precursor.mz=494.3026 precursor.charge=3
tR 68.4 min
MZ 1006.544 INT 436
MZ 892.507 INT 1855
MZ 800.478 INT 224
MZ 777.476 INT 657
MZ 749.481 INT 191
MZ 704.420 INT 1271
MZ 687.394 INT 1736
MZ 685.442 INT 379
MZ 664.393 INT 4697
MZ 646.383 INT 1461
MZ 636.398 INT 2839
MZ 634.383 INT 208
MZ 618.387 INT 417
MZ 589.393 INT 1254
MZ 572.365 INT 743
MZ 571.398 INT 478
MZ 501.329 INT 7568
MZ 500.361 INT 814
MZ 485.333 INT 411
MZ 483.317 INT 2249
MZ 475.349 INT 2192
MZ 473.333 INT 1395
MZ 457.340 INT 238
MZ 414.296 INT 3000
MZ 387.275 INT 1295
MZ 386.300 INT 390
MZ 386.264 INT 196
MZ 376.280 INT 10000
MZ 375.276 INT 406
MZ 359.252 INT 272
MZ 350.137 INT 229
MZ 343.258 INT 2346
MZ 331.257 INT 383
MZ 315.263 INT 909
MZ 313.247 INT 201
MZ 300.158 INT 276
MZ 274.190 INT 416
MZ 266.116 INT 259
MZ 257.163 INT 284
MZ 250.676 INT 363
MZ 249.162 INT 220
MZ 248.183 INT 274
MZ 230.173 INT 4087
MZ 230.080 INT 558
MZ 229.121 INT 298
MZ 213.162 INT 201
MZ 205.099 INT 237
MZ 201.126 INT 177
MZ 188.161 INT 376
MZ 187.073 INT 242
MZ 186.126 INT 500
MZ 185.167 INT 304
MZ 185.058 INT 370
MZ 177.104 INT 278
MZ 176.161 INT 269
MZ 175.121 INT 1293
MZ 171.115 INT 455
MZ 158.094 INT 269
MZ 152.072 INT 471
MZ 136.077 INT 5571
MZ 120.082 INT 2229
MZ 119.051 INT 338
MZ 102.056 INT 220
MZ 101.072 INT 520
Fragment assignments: 136.077: immonium Y, 201.126: internal LD-CO, 229.121: internal LD, 230.080: internal DN, 230.173: tag ion, 315.263: a1, 343.258: b1, 359.252: y1-NH3, 376.280: y1, 386.300: a2, 414.296: b2, 457.340: y2-H2O, 473.333: a3, 475.349: y2, 483.317: b3-H2O, 501.329: b3, 572.365: y3-NH3, 589.393: y3, 636.398: a4, 646.383: b4-H2O, 664.393: b4, 687.394: y4-NH3, 704.420: y4, 749.481: a5, 777.476: b5, 800.478: y5-NH3, 892.507: b6, 1006.544: b7
Sequence: [TMT6plex]-LASYLDNVK[TMT6plex]
Conf.: confident
Monoisotopic mass: 1479.8703 Da
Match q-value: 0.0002
Source protein: Keratin, type I cytoskeletal 28 (Krt28, A6BLY7)
Protein positions: 95-103
Stretches of unproven order: none

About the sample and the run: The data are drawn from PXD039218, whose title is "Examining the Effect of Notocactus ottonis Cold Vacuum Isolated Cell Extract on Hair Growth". Experimental condition: organism: Mus musculus; material: skin; treatment: vehicle (propylene glycol, ethanol, water); time: 1 week; fraction: 4. Protease: trypsin. Acquisition details: instrument Q Exactive, fragmentation HCD.